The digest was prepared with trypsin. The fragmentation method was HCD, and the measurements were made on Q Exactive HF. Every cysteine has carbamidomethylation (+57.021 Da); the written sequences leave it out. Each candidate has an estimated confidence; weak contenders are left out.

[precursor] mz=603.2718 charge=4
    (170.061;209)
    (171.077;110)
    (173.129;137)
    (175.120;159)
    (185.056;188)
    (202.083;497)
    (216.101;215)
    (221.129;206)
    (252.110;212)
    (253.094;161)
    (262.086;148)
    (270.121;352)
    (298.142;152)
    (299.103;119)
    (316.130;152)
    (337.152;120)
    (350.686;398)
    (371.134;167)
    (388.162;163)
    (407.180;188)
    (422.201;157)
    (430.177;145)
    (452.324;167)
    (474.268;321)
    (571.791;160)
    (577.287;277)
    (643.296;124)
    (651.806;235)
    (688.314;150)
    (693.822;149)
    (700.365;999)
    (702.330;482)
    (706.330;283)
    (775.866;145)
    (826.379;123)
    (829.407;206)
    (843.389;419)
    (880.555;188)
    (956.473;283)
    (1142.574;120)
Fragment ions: y2 +NH 270.121, y3 +H 407.180, y5 +GL 577.287, y6 +E 706.330, y7 +H 843.389, y7 2+ 422.201, y8 +L 956.473, y10 +SV 1142.574, y10 2+ 571.791, y11 2+ +C 651.806, y12 2+ +T 702.330, y13 2+ +F 775.866, b2 +SN 202.083, b3 +W 388.162, y2-H2O 252.110, y2-NH3 253.094, y6-H2O 688.314, y11-NH3 2+ 643.296, y12-NH3 2+ 693.822, b2-NH3 185.056, b3-NH3 371.134, int TC 262.086, int WE 316.130, int NWE 430.177
Assignment: SNWEAGNTFTCSVLHEGLHNH
Estimated probability: 0.99
Not ruled out: -
Chemical formula: C103H148N32O34S
Theoretical neutral mass: 2409.0556 Da
Cleavages seen: 12 of 20
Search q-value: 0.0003
Neutral mass: 2409.058 Da
Cleavage: one end was not made by the enzyme